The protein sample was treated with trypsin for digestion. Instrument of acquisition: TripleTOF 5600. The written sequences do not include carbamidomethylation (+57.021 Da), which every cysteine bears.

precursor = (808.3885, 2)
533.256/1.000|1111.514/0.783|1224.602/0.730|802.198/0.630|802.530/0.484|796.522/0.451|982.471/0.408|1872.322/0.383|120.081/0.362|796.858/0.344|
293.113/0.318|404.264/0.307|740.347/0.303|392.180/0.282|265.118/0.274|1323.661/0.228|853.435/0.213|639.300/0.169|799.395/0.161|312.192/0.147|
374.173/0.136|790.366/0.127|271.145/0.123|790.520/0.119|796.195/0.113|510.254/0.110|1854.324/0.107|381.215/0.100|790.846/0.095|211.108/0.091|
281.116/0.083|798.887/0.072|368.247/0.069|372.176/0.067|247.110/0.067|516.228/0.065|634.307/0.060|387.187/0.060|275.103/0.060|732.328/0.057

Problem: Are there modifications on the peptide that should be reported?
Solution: No, there is none to report.

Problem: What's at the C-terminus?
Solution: Lysine, written K.

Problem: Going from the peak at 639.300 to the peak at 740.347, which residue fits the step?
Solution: Gap: 101.047 | Match: threonine (T) | Residue mass: 101.048

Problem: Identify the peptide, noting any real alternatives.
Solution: EYVIEELTEESFK
Certainty: very high, 99%
Also possible: none

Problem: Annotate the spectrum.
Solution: 120.081 (immonium F) | 265.118 (a2) | 275.103 (b2-H2O) | 293.113 (b2) | 372.176 (internal IEE) | 374.173 (b3-H2O) | 381.215 (y3) | 392.180 (b3) | 510.254 (y4) | 634.307 (b5) | 639.300 (y5) | 740.347 (y6) | 799.395 (parent-H2O 2+) | 853.435 (y7) | 982.471 (y8) | 1111.514 (y9) | 1224.602 (y10) | 1323.661 (y11)

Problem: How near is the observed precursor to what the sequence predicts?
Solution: Referenced to the computed m/z of 808.3905, the error is -2.5 ppm.

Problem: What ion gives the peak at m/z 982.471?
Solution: Identity of m/z 982.471: y8 - the last 8 residues (ELTEESFK), charge 1+.